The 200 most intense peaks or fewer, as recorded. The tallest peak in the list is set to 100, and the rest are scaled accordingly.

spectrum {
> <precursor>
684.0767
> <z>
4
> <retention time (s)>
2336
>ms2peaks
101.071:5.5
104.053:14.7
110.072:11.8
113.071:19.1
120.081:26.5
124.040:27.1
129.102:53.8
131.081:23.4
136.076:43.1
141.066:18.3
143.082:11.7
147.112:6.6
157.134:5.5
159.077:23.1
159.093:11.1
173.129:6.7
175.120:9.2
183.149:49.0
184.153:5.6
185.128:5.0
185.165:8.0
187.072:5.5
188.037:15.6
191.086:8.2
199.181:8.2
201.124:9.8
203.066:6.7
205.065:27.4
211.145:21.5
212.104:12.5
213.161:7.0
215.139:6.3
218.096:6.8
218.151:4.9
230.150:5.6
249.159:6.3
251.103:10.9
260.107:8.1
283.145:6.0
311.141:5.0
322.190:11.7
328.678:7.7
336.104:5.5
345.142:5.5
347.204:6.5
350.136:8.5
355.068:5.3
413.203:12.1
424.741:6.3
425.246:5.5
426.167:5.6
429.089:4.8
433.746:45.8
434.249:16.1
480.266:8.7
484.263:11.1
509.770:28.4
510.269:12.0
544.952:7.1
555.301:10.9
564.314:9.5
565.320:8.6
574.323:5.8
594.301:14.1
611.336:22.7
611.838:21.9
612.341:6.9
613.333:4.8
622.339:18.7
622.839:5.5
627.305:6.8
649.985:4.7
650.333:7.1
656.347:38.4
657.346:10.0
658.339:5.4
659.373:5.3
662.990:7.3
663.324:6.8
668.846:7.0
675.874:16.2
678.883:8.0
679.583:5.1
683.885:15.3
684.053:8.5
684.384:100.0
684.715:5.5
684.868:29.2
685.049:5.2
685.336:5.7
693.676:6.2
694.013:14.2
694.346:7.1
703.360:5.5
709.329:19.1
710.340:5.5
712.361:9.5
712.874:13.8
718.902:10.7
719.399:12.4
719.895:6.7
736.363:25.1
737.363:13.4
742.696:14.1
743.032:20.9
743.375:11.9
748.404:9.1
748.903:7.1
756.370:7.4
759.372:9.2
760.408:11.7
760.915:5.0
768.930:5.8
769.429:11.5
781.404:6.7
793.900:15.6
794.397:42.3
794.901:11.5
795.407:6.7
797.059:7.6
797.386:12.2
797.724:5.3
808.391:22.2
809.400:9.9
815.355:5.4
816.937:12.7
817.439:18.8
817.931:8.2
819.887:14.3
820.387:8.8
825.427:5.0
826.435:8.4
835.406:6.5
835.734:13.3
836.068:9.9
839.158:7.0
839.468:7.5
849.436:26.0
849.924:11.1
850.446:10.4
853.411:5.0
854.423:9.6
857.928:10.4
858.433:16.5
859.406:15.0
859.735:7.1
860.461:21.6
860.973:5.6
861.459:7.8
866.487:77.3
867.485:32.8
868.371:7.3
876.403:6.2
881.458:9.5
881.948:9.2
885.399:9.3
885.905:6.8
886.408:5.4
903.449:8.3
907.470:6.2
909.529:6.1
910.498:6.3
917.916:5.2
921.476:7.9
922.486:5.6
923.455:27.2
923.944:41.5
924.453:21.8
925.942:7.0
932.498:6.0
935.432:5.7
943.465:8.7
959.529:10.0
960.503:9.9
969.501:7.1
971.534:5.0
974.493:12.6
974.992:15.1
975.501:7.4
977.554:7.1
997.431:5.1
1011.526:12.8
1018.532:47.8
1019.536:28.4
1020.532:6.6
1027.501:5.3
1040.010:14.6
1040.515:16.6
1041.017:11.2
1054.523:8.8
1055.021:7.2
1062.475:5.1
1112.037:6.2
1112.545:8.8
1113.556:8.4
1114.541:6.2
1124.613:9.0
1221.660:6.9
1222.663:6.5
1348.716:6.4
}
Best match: GTADYFMWEHFTTKPLVDNGTFR (confident)
Elemental formula: C126H177N31O36S
Precursor mass error: +3.1 ppm
Explained intensity: 28%
Bond coverage: 18 of 22
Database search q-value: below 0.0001
From protein: Ca3427-like PBP 2 domain-containing protein (Celly_2927, F0RC80)
Location: 153-175
Taxon: Cellulophaga lytica
Measured neutral mass: 2732.278 Da
Residues whose order the peaks leave open: G1-T2, T12-K14, G20-T21
Interpreted peaks:
104.053 imm. M
110.072 imm. H
120.081 imm. F
131.081 a2
136.076 imm. Y
141.066 b2-H2O
159.077 b2
159.093 imm. W
175.120 y1
212.104 b3-H2O
322.190 y2
345.142 b4
350.136 internal ADY
426.167 internal DYF
480.266 y4
509.770 y9(2+)
510.269 y9(2+) M+1
544.952 y14(3+)
594.301 y5
649.985 y16(3+)
679.583 precursor-H2O(4+)
693.676 y17(3+)
694.013 y17(3+) M+1
694.346 y17(3+) M+2
709.329 y6
742.696 y18(3+)
743.032 y18(3+) M+1
748.404 y13(2+)
748.903 y13(2+) M+1
797.059 y19(3+)
797.386 y19(3+) M+1
797.724 y19(3+) M+2
808.391 y7
809.400 y7 M+1
816.937 y14(2+)
817.439 y14(2+) M+1
835.406 y20(3+)
835.734 y20(3+) M+1
836.068 y20(3+) M+2
881.458 y15(2+)
921.476 y8
922.486 y8 M+1
974.493 y16(2+)
974.992 y16(2+) M+1
975.501 y16(2+) M+2
1018.532 y9
1019.536 y9 M+1
1020.532 y9 M+2
1040.010 y17(2+)
1040.515 y17(2+) M+1
1041.017 y17(2+) M+2
1348.716 y12

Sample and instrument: Organisms in this study: Cellulophaga lytica and Pseudosulfitobacter pseudonitzschiae. Conditions of this sample: material: cells from agar colonies; medium: RMAR agar (1.2% agar). The digest was prepared with trypsin. How were the spectra acquired? On Orbitrap Exploris 480, using HCD.